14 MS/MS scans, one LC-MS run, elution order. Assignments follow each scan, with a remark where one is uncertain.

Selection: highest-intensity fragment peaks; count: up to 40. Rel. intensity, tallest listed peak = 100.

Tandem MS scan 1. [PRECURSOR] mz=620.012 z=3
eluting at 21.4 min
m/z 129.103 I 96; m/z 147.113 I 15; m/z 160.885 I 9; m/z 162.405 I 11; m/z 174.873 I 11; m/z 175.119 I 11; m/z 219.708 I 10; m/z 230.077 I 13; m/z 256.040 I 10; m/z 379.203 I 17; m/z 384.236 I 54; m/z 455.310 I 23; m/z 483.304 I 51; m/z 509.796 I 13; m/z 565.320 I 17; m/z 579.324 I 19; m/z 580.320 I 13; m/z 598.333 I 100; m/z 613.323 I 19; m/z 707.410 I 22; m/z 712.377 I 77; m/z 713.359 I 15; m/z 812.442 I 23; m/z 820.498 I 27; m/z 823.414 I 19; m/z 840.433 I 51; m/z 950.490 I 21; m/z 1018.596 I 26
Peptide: RQVVDNQPTISKITMK (99%)
PTMs: none
Molecular formula: C79H140N24O25S
Cleavages seen: 9 of 15
Observed mass: 1857.014 Da
Order not shown by the fragments: R1-V3, P8-T9, S11-I13, T14-M15
Explained peaks:
| m/z | ion |
|---|---|
| 129.103 | y1-H2O |
| 147.113 | y1 |
| 230.077 | int(DN) |
| 379.203 | y3 |
| 384.236 | b3 |
| 455.310 | a4 |
| 483.304 | b4 |
| 509.796 | y9++ |
| 565.320 | y10-NH3++ |
| 580.320 | b5-H2O |
| 598.333 | b5 |
| 707.410 | y6 |
| 712.377 | b6 |
| 812.442 | a7 |
| 820.498 | y7 |
| 823.414 | b7-NH3 |
| 840.433 | b7 |
| 1018.596 | y9 |

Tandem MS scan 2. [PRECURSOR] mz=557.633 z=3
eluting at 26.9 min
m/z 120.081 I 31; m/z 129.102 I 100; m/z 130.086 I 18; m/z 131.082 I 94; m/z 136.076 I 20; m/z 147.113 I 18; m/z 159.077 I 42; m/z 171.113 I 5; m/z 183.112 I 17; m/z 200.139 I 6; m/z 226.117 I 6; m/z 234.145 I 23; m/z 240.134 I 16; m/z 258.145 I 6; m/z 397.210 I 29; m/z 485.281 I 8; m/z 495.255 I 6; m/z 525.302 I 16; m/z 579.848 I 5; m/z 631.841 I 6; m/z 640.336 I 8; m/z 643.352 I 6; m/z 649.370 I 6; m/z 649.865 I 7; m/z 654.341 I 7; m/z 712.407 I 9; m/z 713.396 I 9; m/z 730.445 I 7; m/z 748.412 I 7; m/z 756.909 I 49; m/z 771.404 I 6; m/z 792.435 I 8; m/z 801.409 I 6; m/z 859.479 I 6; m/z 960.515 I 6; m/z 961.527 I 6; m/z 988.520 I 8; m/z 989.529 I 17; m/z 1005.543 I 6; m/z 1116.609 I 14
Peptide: SASQLRQVFEKYSK (99%)
PTMs: none
Molecular formula: C74H119N21O23
Cleavages seen: 12 of 13
Observed mass: 1669.877 Da
Order not shown by the fragments: L5-R6
Explained peaks:
| m/z | ion |
|---|---|
| 120.081 | immonium F |
| 129.102 | y1-H2O |
| 130.086 | y1-NH3 |
| 131.082 | a2 |
| 136.076 | immonium Y |
| 147.113 | y1 |
| 159.077 | b2 |
| 234.145 | y2 |
| 240.134 | int(EK-H2O) |
| 258.145 | int(EK) |
| 397.210 | y3 |
| 485.281 | int(SQLR) |
| 525.302 | y4 |
| 643.352 | b6 |
| 649.370 | y10++ |
| 654.341 | y5 |
| 713.396 | y11++ |
| 748.412 | y12-NH3++ |
| 756.909 | y12++ |
| 771.404 | b7 |
| 792.435 | y13++ |
| 801.409 | y6 |

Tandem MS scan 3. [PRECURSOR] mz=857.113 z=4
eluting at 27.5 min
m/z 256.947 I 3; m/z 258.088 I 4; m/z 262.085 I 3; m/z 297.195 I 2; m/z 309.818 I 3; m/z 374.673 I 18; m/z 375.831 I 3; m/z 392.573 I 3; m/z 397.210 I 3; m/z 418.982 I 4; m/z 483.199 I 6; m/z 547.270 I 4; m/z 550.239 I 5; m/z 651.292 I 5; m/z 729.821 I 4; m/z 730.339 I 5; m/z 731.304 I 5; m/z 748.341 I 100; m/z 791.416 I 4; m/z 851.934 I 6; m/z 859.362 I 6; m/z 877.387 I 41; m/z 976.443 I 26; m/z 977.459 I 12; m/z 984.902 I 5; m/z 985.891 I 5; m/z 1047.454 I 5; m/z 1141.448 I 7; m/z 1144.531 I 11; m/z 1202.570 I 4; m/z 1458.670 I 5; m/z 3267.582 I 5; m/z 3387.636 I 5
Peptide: STDGEC(cam)EHTC(cam)PATKVYMPC(cam)GPAVEPTC(cam)NTR (60%)
Observed mass: 3424.423 Da
Explained peaks:
| m/z | ion |
|---|---|
| 258.088 | int(C(cam)P) |
| 262.085 | int(TC(cam)) |
| 374.673 | y6++ |
| 397.210 | int(PAVE) |
| 483.199 | int(PC(cam)GPA) |
| 550.239 | y4 |
| 651.292 | y5 |
| 729.821 | y13++ |
| 730.339 | y6-H2O |
| 731.304 | y6-NH3 |
| 748.341 | y6 |
| 859.362 | y7-H2O |
| 877.387 | y7 |
| 976.443 | y8 |
| 1141.448 | b20++ |
| 1144.531 | y10 |
| 1458.670 | y13 |

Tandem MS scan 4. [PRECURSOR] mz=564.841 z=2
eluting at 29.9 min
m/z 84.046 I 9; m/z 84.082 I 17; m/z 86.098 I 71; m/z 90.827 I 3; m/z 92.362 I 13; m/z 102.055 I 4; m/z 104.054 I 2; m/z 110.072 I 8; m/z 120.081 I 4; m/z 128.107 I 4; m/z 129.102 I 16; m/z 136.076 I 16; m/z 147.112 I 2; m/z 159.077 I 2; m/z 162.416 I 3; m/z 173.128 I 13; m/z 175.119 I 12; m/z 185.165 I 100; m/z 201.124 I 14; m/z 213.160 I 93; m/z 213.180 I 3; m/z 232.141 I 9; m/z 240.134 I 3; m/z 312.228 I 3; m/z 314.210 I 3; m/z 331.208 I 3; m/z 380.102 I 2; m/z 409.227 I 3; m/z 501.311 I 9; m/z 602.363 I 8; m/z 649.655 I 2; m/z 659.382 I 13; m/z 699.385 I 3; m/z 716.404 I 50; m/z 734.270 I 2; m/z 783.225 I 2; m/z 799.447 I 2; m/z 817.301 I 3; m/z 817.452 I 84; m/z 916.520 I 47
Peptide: VLVTGGTGLVGR (99%)
PTMs: none
Molecular formula: C49H89N15O15
Cleavages seen: 9 of 11
Observed mass: 1127.667 Da
Order not shown by the fragments: V1-L2, G8-L9
Explained peaks:
| m/z | ion |
|---|---|
| 86.098 | immonium L/I |
| 159.077 | int(TG) |
| 173.128 | int(VT-CO) |
| 175.119 | y1 |
| 185.165 | a2 |
| 201.124 | int(VT) |
| 213.160 | b2 |
| 232.141 | y2 |
| 312.228 | b3 |
| 331.208 | y3 |
| 409.227 | y9++ |
| 501.311 | y5 |
| 602.363 | y6 |
| 659.382 | y7 |
| 716.404 | y8 |
| 799.447 | y9-H2O |
| 817.452 | y9 |
| 916.520 | y10 |

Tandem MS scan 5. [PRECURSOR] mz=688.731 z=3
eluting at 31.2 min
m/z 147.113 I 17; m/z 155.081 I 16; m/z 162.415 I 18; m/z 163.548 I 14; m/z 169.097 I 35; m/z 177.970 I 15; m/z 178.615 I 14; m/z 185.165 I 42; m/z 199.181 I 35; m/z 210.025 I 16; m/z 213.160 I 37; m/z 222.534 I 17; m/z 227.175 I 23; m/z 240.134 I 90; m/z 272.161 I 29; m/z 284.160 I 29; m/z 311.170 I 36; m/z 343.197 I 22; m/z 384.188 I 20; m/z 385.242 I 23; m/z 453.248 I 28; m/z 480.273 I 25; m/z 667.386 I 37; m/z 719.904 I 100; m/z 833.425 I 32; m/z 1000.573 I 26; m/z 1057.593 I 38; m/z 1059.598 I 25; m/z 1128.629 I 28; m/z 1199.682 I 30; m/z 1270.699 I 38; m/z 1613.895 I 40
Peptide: LVTAVAAPAAAAGAASLKGPQTK (90%)
PTMs: none
Molecular formula: C91H158N26O28
Cleavages seen: 9 of 22
Observed mass: 2063.171 Da
Order not shown by the fragments: L1-V2, T3-A4, V5-A7, P8-A9, A14-T22
Explained peaks:
| m/z | ion |
|---|---|
| 147.113 | y1 |
| 185.165 | a2 |
| 213.160 | b2 |
| 240.134 | int(AAP) |
| 272.161 | int(VTA) |
| 311.170 | int(AAPA) |
| 343.197 | int(TAVA) |
| 384.188 | int(GPQT) |
| 385.242 | b4 |
| 719.904 | y16++ |
| 1000.573 | y10 |
| 1057.593 | y11 |
| 1128.629 | y12 |
| 1199.682 | y13 |
| 1270.699 | y14 |

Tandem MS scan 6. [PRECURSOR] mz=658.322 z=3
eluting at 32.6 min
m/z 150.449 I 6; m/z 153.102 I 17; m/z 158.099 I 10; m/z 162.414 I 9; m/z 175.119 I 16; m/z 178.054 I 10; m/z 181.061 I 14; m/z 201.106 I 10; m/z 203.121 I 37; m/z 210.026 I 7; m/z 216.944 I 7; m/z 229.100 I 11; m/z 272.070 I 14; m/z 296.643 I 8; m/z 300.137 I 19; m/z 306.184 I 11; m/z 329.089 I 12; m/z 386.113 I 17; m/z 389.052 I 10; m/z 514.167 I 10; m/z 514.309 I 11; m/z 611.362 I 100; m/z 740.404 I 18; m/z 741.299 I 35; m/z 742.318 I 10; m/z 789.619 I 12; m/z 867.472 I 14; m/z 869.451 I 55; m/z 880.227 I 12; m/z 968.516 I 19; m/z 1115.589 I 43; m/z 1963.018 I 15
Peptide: QC(cam)GGAGLDVFVEEPPKNR (90%)
PTMs: carbamidomethylation on C2
Molecular formula: C84H133N25O28S
Cleavages seen: 7 of 17
Observed mass: 1971.944 Da
Order not shown by the fragments: Q1-V9, P15-N17
Explained peaks:
| m/z | ion |
|---|---|
| 175.119 | y1 |
| 272.070 | b2-NH3 |
| 306.184 | y5++ |
| 329.089 | b3-NH3 |
| 386.113 | b4-NH3 |
| 514.167 | b6-NH3 |
| 514.309 | y4 |
| 611.362 | y5 |
| 740.404 | y6 |
| 741.299 | b8-H2O |
| 869.451 | y7 |
| 968.516 | y8 |
| 1115.589 | y9 |

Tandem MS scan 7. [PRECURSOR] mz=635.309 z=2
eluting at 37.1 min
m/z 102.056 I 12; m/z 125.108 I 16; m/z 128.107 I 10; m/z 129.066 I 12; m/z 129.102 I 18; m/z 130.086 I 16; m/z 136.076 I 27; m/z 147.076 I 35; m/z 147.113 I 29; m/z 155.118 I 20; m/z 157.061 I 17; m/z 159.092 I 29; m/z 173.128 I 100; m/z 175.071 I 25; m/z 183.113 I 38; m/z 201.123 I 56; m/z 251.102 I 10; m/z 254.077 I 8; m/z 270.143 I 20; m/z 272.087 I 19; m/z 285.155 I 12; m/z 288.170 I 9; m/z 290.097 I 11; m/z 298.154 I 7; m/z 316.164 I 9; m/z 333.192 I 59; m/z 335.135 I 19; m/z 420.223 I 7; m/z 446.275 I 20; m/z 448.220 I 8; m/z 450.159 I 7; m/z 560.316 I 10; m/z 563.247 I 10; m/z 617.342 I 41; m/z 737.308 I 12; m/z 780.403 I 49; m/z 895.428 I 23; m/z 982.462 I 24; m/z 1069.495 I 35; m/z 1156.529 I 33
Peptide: LSSSDYGNLWK (99%)
PTMs: none
Molecular formula: C57H84N14O19
Cleavages seen: 10 of 10
Observed mass: 1268.603 Da
Order not shown by the fragments: none
Explained peaks:
| m/z | ion |
|---|---|
| 129.102 | y1-H2O |
| 130.086 | y1-NH3 |
| 136.076 | immonium Y |
| 147.076 | int(SS-CO) |
| 147.113 | y1 |
| 157.061 | int(SS-H2O) |
| 159.092 | immonium W |
| 173.128 | a2 |
| 175.071 | int(SS) |
| 183.113 | b2-H2O |
| 201.123 | b2 |
| 270.143 | b3-H2O |
| 272.087 | int(SSD-H2O) |
| 285.155 | int(GNL) |
| 290.097 | int(SSD) |
| 316.164 | y2-NH3 |
| 333.192 | y2 |
| 335.135 | int(YGN) |
| 446.275 | y3 |
| 448.220 | y7++ |
| 450.159 | int(DYGN) |
| 560.316 | y4 |
| 617.342 | y5 |
| 780.403 | y6 |
| 895.428 | y7 |
| 982.462 | y8 |
| 1069.495 | y9 |
| 1156.529 | y10 |

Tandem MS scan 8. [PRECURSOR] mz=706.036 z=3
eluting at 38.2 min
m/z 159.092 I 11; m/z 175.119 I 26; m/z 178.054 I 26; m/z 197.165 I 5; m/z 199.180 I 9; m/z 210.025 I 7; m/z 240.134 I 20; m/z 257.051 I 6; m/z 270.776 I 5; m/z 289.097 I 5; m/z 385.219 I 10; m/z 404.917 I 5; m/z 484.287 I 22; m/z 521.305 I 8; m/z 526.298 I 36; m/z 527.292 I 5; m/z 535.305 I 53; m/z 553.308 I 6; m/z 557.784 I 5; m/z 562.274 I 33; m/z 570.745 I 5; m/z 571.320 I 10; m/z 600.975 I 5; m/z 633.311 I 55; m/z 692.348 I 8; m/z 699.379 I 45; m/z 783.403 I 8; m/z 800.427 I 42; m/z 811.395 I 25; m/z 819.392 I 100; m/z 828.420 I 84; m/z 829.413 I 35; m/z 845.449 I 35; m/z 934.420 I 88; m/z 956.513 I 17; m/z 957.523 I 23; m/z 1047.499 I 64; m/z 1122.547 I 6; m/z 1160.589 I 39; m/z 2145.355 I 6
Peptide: RVEVSQEKLLDWAGC(cam)VAR (99%)
PTMs: carbamidomethylation on C15
Molecular formula: C91H150N28O28S
Cleavages seen: 12 of 17
Observed mass: 2115.086 Da
Order not shown by the fragments: R1-E3, G14-A17
Explained peaks:
| m/z | ion |
|---|---|
| 159.092 | immonium W |
| 175.119 | y1 |
| 289.097 | int(AGC(cam)) |
| 385.219 | b3 |
| 484.287 | b4 |
| 526.298 | b9-H2O++ |
| 535.305 | b9++ |
| 553.308 | b5-H2O |
| 562.274 | y5 |
| 571.320 | b5 |
| 633.311 | y6 |
| 699.379 | b6 |
| 800.427 | a7 |
| 811.395 | b7-NH3 |
| 819.392 | y7 |
| 828.420 | b7 |
| 934.420 | y8 |
| 956.513 | b8 |
| 1047.499 | y9 |
| 1160.589 | y10 |

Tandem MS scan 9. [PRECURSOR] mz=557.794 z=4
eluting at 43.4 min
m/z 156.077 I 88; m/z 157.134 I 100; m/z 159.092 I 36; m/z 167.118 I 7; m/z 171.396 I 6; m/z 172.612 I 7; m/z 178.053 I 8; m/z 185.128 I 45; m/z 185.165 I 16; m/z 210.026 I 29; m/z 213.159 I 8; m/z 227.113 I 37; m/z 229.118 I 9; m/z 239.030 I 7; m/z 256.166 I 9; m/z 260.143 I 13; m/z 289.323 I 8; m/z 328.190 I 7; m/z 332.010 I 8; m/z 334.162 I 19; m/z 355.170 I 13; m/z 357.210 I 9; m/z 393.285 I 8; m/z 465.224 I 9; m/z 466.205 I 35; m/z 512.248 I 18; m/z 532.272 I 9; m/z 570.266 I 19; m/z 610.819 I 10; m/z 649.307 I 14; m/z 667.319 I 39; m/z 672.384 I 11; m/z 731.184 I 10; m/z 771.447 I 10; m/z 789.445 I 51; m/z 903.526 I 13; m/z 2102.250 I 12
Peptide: AIMKVEVWDKLFTPSQQAH (90%)
PTMs: none
Molecular formula: C102H158N26O28S
Cleavages seen: 8 of 18
Observed mass: 2227.147 Da
Order not shown by the fragments: A1-I2, M3-E6, W8-T13, S15-Q16
Explained peaks:
| m/z | ion |
|---|---|
| 156.077 | y1 |
| 157.134 | a2 |
| 159.092 | immonium W |
| 167.118 | b2-H2O |
| 185.128 | b2 |
| 227.113 | y2 |
| 229.118 | int(VE) |
| 260.143 | int(MK) |
| 328.190 | int(VEV) |
| 334.162 | y6++ |
| 355.170 | y3 |
| 465.224 | y4-H2O |
| 466.205 | y4-NH3 |
| 512.248 | int(PSQQA) |
| 570.266 | y5 |
| 649.307 | y6-H2O |
| 667.319 | y6 |
| 672.384 | b6 |
| 771.447 | b7 |

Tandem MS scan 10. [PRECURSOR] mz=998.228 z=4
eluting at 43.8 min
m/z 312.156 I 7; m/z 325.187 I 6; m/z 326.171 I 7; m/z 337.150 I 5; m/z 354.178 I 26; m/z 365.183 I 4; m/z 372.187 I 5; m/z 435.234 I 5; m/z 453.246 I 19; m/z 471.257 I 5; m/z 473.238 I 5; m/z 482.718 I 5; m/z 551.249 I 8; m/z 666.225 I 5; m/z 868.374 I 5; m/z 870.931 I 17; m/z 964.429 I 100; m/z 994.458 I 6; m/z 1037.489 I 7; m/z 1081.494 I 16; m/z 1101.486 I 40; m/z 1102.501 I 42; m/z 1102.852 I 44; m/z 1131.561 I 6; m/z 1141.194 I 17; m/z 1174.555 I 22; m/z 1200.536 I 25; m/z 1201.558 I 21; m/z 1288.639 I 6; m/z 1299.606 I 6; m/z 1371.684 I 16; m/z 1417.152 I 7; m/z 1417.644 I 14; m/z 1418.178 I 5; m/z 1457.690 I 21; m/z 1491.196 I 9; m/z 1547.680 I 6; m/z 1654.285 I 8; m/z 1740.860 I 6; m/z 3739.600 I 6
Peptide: AQATVVDPVEFGNSWKVSSSC(cam)PSVSAVVHPC(cam)ASNPYR (90%)
PTMs: carbamidomethylation on C21 and carbamidomethylation on C31
Molecular formula: C173H265N49O56S2
Cleavages seen: 14 of 36
Observed mass: 3988.883 Da
Order not shown by the fragments: A1-T4, V6-D7, P8-F11, G12-V17, S20-C21, P22-V24, S25-A26, P30-C31, A32-N34, P35-R37
Explained peaks:
| m/z | ion |
|---|---|
| 312.156 | int(VDP) |
| 326.171 | int(PVE) |
| 354.178 | y6++ |
| 372.187 | b4 |
| 435.234 | y3 |
| 453.246 | b5-H2O |
| 471.257 | b5 |
| 473.238 | int(PVEF) |
| 482.718 | y8++ |
| 551.249 | y9++ |
| 870.931 | y16++ |
| 964.429 | y8 |
| 994.458 | y18++ |
| 1081.494 | y20++ |
| 1101.486 | y9 |
| 1102.501 | y30+++ |
| 1200.536 | y10 |
| 1299.606 | y11 |
| 1417.152 | y26++ |
| 1417.644 | y26++ isotope |
| 1457.690 | y13 |
| 1740.860 | y16 |

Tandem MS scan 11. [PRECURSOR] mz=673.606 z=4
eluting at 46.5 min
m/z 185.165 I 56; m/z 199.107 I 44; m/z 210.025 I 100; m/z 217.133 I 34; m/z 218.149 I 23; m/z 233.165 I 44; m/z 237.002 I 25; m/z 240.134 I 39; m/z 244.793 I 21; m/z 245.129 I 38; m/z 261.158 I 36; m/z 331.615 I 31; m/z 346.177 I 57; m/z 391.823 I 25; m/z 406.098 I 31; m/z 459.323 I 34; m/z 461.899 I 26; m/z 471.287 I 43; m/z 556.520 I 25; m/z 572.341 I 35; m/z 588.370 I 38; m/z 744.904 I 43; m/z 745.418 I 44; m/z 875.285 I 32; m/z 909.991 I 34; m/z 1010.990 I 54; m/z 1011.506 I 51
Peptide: TPFLLVGTQMDLRDDSNTVEKLAK (90%)
PTMs: none
Molecular formula: C117H195N31O39S
Cleavages seen: 8 of 23
Observed mass: 2690.395 Da
Order not shown by the fragments: T1-P2, G7-D11, L12-V19, K21-L22, A23-K24
Explained peaks:
| m/z | ion |
|---|---|
| 199.107 | b2 |
| 218.149 | y2 |
| 346.177 | b3 |
| 459.323 | y4 |
| 572.341 | b5 |
| 588.370 | y5 |
| 744.904 | y13++ |
| 1010.990 | y18++ |

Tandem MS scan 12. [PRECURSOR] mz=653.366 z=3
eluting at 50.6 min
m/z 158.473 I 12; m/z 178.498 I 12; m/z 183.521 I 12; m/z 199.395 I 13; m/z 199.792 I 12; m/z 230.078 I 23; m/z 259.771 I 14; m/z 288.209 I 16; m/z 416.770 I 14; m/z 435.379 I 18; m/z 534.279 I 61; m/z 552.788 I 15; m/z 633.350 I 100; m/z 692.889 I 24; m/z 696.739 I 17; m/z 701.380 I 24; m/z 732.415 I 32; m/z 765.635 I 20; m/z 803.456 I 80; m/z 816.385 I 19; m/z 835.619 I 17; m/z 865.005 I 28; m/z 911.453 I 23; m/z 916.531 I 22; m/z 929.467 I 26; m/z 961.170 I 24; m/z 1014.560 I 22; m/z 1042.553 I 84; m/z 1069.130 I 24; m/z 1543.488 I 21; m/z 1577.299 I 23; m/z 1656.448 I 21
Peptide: ETSGGLRDLLLAVVKC(cam)AR (90%)
PTMs: carbamidomethylation on C16
Molecular formula: C83H148N26O26S
Cleavages seen: 7 of 17
Observed mass: 1957.076 Da
Order not shown by the fragments: E1-D8, K15-R18
Explained peaks:
| m/z | ion |
|---|---|
| 534.279 | y4 |
| 633.350 | y5 |
| 732.415 | y6 |
| 803.456 | y7 |
| 816.385 | b8 |
| 911.453 | b9-H2O |
| 916.531 | y8 |
| 929.467 | b9 |
| 1014.560 | a10 |
| 1042.553 | b10 |

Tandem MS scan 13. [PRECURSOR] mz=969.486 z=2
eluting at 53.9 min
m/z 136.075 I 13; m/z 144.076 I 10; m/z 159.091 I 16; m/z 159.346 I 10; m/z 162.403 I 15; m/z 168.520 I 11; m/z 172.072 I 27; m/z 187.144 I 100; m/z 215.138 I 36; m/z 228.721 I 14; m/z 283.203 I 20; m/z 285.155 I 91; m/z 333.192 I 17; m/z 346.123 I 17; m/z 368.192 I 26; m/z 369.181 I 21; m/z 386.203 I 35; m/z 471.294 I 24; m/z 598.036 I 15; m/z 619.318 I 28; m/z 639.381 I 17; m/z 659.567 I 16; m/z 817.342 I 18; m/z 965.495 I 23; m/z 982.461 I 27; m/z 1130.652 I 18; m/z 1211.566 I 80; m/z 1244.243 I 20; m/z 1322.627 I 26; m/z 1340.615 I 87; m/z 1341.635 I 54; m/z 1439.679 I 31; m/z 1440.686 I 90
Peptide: TINGLVEGTAESFANTWK (90%)
PTMs: none
Molecular formula: C86H132N22O29
Cleavages seen: 8 of 17
Observed mass: 1936.957 Da
Order not shown by the fragments: T1-I2, N3-G4, G8-A10, E11-F13, A14-T16, W17-K18
Explained peaks:
| m/z | ion |
|---|---|
| 144.076 | int(NG-CO) |
| 159.091 | immonium W |
| 172.072 | int(NG) |
| 187.144 | a2 |
| 215.138 | b2 |
| 285.155 | int(ING) |
| 333.192 | y2 |
| 368.192 | b4-H2O |
| 369.181 | b4-NH3 |
| 386.203 | b4 |
| 619.318 | y5 |
| 982.461 | y8 |
| 1211.566 | y11 |
| 1340.615 | y12 |
| 1439.679 | y13 |

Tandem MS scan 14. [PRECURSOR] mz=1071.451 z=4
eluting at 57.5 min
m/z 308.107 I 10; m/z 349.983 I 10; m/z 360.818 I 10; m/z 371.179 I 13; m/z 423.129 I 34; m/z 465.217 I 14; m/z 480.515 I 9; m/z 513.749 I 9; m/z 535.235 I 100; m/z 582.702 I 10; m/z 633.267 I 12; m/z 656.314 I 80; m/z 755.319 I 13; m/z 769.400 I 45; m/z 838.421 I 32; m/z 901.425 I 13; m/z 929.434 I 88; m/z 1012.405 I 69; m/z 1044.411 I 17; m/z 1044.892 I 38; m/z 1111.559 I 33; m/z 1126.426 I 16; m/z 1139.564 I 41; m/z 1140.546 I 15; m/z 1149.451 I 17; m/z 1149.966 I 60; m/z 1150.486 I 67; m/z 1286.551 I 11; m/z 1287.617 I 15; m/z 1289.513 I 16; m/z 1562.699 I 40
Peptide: WRTPDIC(cam)PLFC(cam)DFYNPIGEC(cam)EWHYNPC(cam)GYPC(cam)MK (90%)
PTMs: carbamidomethylation on C7, carbamidomethylation on C11, carbamidomethylation on C20, carbamidomethylation on C27 and carbamidomethylation on C31
Molecular formula: C192H264N48O53S6
Cleavages seen: 11 of 32
Observed mass: 4281.775 Da
Order not shown by the fragments: W1-D5, F10-N15, P16-I17, G18-H23, Y24-N25, P26-C27, G28-Y29, P30-K33
Explained peaks:
| m/z | ion |
|---|---|
| 308.107 | int(FC(cam)) |
| 423.129 | int(FC(cam)D) |
| 465.217 | b7++ |
| 513.749 | b8++ |
| 535.235 | y4 |
| 633.267 | int(PLFC(cam)D) |
| 656.314 | b5 |
| 755.319 | y6 |
| 769.400 | b6 |
| 929.434 | b7 |
| 1012.405 | y8 |
| 1044.411 | y16++ |
| 1139.564 | b9 |
| 1149.451 | y18++ |
| 1289.513 | y10 |

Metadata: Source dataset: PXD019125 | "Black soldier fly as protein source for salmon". This one is from Salmo salar. Sample conditions: material: skin mucus; time: 7 weeks of feeding. Enzyme: trypsin. Acquisition details: instrument Q Exactive, fragmentation HCD.